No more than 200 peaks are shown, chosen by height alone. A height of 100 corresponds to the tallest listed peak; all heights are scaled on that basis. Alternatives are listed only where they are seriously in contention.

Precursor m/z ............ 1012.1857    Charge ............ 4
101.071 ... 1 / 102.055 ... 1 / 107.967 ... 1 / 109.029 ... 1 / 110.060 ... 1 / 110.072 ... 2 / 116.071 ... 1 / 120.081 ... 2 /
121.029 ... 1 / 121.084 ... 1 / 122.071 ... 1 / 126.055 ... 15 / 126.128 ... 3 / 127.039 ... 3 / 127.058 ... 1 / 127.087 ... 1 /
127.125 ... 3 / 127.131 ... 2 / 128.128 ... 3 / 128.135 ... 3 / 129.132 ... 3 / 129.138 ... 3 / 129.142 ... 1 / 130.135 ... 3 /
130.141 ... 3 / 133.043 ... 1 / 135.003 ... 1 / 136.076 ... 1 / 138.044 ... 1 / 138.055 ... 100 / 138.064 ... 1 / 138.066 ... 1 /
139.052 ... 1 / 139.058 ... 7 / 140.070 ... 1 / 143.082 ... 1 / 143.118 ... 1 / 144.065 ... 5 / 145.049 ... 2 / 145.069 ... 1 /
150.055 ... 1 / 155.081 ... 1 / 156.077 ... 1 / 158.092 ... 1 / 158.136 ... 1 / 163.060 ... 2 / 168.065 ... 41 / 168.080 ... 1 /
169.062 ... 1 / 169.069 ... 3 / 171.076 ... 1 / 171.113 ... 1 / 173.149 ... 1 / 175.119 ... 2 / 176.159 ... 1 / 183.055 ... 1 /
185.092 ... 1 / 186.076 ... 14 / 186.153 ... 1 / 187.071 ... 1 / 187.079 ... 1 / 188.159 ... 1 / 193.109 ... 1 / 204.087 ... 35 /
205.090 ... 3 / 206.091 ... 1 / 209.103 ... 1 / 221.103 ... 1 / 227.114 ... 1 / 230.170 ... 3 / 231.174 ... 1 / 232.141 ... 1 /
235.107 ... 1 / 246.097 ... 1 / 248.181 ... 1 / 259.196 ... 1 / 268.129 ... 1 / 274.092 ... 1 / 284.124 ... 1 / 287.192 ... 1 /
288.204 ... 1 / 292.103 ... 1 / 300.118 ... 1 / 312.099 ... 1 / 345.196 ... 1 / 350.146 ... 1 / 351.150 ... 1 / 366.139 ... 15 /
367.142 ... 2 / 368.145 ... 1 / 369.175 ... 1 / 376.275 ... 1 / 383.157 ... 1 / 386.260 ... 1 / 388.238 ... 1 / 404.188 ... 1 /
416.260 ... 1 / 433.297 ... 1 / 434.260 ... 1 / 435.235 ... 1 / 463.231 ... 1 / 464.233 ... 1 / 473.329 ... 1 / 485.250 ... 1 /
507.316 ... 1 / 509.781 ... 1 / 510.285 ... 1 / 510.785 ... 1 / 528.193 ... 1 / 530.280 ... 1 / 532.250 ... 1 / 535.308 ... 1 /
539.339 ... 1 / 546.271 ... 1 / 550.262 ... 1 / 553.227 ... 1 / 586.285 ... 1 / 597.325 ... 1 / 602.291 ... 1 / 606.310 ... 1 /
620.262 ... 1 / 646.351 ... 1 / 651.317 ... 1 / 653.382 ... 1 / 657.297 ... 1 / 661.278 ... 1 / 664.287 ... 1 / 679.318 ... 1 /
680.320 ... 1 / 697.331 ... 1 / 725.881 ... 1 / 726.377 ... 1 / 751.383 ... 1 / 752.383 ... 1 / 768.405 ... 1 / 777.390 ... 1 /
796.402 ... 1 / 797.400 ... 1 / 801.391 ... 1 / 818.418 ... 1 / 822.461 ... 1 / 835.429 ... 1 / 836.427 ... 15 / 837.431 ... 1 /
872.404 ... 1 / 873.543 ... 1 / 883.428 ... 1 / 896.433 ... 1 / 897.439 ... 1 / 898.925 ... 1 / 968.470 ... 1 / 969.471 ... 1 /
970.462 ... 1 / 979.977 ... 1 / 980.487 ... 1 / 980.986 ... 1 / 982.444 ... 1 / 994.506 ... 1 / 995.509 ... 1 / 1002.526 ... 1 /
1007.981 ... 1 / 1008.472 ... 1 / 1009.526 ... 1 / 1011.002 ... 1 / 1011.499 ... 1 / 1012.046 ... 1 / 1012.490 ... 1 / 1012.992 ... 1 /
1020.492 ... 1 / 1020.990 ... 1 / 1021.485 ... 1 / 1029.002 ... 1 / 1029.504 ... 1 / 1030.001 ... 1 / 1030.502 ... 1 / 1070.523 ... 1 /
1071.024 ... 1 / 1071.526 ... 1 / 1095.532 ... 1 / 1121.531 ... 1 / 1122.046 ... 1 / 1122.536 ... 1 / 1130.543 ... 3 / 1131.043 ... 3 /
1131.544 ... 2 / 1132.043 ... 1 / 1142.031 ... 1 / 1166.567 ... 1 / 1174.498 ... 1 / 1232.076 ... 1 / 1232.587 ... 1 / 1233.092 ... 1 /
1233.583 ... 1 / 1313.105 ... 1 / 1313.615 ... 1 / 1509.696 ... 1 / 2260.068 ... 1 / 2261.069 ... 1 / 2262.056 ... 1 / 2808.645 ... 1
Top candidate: unknown

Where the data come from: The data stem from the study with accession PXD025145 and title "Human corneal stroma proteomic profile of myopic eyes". Biological source: Homo sapiens. Conditions of this sample: run type: fraction series; material: corneal stroma tissue (surgical lenticule); clinical group: myopia; tmt channels: low myopia (3 pools) and high myopia (3 pools); fraction: fraction 5. Proteins were cut into peptides with trypsin. The measurements used Q Exactive as the mass spectrometer and HCD for fragmentation.